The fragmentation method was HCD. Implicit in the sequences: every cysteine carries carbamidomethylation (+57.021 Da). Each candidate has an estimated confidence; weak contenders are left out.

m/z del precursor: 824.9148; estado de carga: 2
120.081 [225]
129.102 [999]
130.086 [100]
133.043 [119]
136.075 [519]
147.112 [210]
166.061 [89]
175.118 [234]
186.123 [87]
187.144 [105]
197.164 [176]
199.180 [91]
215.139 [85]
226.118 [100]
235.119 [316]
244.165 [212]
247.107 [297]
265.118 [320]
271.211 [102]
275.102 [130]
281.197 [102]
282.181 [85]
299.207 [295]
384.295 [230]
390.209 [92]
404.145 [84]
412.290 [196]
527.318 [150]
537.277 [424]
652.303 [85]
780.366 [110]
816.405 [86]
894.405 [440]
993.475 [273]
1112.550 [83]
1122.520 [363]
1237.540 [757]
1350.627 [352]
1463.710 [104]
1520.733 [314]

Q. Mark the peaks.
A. y1 (175.118) | y3 (390.209) | y4 (537.277) | y5 (652.303) | y6 (780.366) | y7 (894.405) | y8 (993.475) | y9 (1122.520) | y10 (1237.540) | y11 (1350.627) | y12 (1463.710) | y13 (1520.733) | b2 (186.123) | b3 (299.207) | b4 (412.290) | b5 (527.318) | b10 (1112.550) | b3-H2O (281.197) | b3-NH3 (282.181) | a3 (271.211) | a4 (384.295) | p-NH3++ (816.405) | imm(F) (120.081)

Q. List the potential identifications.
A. KGLIDEVNQDFTNR [confident, 99%]

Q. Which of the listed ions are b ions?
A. b2, b3, b4, b5 and b10.

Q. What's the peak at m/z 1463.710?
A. m/z 1463.710: y12, the last 12 residues (LIDEVNQDFTNR), charge 1+.

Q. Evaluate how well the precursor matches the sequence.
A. That is an error of -4.0 ppm, since the calculated m/z is 824.9181.